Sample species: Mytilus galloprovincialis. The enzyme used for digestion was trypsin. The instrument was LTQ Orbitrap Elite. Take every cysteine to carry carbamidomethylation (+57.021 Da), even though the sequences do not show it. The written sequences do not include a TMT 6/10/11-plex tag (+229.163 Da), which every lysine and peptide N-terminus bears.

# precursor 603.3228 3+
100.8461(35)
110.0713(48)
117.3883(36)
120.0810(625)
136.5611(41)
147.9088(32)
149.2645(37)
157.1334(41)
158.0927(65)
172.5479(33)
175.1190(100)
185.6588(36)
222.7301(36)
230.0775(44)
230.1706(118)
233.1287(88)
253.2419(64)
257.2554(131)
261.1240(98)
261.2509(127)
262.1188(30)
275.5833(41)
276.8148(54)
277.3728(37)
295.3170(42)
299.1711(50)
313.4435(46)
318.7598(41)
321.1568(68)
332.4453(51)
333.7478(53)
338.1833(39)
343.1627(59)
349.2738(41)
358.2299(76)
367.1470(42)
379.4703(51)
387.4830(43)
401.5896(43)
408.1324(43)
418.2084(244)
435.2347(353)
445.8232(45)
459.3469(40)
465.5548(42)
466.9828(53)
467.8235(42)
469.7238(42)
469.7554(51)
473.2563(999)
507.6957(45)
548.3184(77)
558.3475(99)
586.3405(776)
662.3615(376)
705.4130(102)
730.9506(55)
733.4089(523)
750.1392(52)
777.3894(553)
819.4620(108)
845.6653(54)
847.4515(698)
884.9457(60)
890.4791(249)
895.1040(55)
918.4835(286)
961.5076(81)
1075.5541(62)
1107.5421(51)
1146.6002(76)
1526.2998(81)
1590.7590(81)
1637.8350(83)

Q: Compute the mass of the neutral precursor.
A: By the relation M = (m/z − 1.00728) × 3, M is 1806.947 Da.

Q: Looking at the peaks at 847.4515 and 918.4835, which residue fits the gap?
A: Delta = 71.0320; match: alanine (A) (residue mass 71.0371).

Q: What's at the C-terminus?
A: Arginine, written R.

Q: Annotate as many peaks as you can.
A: 473.26 -> b2, 586.34 -> b3, 847.45 -> b5, 120.08 -> F immonium, 777.39 -> y6, 733.41 -> b4, 662.36 -> y5, 435.23 -> y3, 918.48 -> b6, 890.48 -> y7, 418.21 -> y3-NH3, 230.17 -> tag ion, 819.46 -> a5, 705.41 -> a4, 175.12 -> y1, 558.35 -> a3, 261.12 -> internal PY, 233.13 -> internal PY-CO, 961.51 -> y8, 548.32 -> y4, 1146.60 -> b8, 358.23 -> b1, 321.16 -> y2-NH3, 158.09 -> y1-NH3, 1075.55 -> y9, 343.16 -> internal IDN, 299.17 -> internal NAI, 230.08 -> internal DN, 338.18 -> y2, 262.12 -> internal FN

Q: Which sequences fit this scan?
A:
#1 QDIFNAIDNIPYR (confident)

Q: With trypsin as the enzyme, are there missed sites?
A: Missed cleavages: none.

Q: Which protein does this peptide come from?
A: Collagen, type VI, alpha (MGAL_10B022863, A0A8B6H779), residues 2136 to 2148.